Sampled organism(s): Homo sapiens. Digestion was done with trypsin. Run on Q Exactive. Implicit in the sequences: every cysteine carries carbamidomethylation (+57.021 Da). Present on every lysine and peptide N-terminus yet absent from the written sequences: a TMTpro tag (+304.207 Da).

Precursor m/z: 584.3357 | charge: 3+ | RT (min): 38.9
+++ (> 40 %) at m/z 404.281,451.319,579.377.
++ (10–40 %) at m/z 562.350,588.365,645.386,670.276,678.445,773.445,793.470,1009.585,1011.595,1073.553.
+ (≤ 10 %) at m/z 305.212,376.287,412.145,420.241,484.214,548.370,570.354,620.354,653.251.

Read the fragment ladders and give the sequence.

Precursor at m/z 584.3357 and 3+, hence neutral mass 1749.985 Da.

y series, read from the C-terminus, beginning at water plus a proton (19.018):
y1 451.319: +432.301 = K(+304.21)
y2 579.377: +128.058 = Q
y3 678.445: +99.068 = V
y4 793.470: +115.025 = D
Step from the final y ion to the whole peptide (MH+): 957.52 = a gap, left open

b ions in order from the N-terminus, measured from a proton (1.007):
b1 404.281: +403.274 = V with the terminal +304.21
b3 588.365: +184.084 = tentatively P + S, order unknown
b4 645.386: +57.021 = G
b5 773.445: +128.059 = Q
b? 1073.553: +300.108 = tentatively H + Y, or N + W, order unknown
MH+ - H2O - last b ion: 659.43 = a gap, left open

Given the precursor mass, the b ion at 773.445 and the y ion at 793.470 break bonds that are 185.08 apart: tentatively A + N, or G + Q, order unknown

The steps fix V[184.084 Da]GQ[185.08 Da]DVQK, where a mass stands for residues that they leave open.

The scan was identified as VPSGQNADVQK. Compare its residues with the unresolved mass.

184.084 = PS (calculated 184.085)
185.08 = NA (calculated 185.080)
Whole peptide: calculated 1749.987 Da, measured 1749.985.

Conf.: 99%
Explained peaks:
305.212 whole tag
376.287 a(1)
404.281 b(1)
451.319 y(1)
484.214 int PSGQN
562.350 y(2)-NH3
570.354 b(3)-H2O
579.377 y(2)
588.365 b(3)
645.386 b(4)
678.445 y(3)
773.445 b(5)
793.470 y(4)
1073.553 b(8)